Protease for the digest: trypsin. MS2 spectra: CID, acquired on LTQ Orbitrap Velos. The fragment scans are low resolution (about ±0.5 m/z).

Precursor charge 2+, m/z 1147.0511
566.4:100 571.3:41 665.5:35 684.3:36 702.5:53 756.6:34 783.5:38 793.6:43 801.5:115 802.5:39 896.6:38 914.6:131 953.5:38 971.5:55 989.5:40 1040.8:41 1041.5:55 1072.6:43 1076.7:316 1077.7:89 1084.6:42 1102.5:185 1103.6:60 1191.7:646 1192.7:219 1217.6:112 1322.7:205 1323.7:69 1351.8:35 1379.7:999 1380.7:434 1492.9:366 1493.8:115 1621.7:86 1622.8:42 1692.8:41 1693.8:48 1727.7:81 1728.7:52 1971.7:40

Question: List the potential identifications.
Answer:
1. IVEGSDAEIGMS[Formyl]PWQVMLFR	90%

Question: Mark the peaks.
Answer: 566.4 (y4); 665.5 (y5); 783.5 (b8-H2O); 793.6 (y6); 801.5 (b8); 802.5 (b8 13C); 896.6 (b9-H2O); 914.6 (b9); 953.5 (b10-H2O); 971.5 (b10); 1076.7 (y8); 1077.7 (y8 13C); 1084.6 (b11-H2O); 1102.5 (b11); 1103.6 (b11 13C); 1191.7 (y9); 1192.7 (y9 13C); 1217.6 (b12); 1322.7 (y10); 1323.7 (y10 13C); 1379.7 (y11); 1380.7 (y11 13C); 1492.9 (y12); 1493.8 (y12 13C); 1621.7 (y13); 1622.8 (y13 13C); 1692.8 (y14); 1693.8 (y14 13C); 1727.7 (b16); 1728.7 (b16 13C)

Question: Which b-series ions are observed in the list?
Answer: b8, b9, b10, b11, b12 and b16.